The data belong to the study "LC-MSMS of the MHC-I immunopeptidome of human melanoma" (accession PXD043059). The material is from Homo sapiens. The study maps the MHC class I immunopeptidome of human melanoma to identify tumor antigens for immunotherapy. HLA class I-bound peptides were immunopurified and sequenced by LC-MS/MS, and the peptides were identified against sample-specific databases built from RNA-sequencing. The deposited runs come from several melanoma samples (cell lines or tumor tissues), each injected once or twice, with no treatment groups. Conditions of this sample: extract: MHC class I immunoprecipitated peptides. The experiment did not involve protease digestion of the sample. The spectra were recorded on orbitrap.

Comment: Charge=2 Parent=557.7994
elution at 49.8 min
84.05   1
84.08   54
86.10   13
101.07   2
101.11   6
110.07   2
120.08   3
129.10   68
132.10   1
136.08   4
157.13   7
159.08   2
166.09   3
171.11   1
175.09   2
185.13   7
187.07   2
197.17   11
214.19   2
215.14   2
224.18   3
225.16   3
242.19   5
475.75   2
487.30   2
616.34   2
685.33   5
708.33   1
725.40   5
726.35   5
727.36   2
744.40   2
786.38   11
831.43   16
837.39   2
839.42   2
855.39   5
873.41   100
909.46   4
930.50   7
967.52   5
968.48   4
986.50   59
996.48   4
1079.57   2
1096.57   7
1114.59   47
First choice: KLSTFRESF
Estimated probability: 99%
Other possibilities: none
Mods: none | Theoretical neutral mass: 1113.5819 Da | Backbone bonds with an ion: 5 of 8 | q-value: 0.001 | Source protein: Nuclear autoantigen Sp-100 (SP100, P23497) | Protein positions: 387-395 | Residues whose order the peaks leave open: F5-S8
Peak assignments:
y7	873.41
y8	986.50
immonium K-17	84.08
parent	1114.59
immonium L/I	86.10
y6	786.38
a1	101.11
b2	242.19
y7-18	855.39
y5	685.33
y8-18	968.48
b2-18	224.18
b2-17	225.16
y1	166.09
immonium F	120.08
a2	214.19
immonium E-18	84.05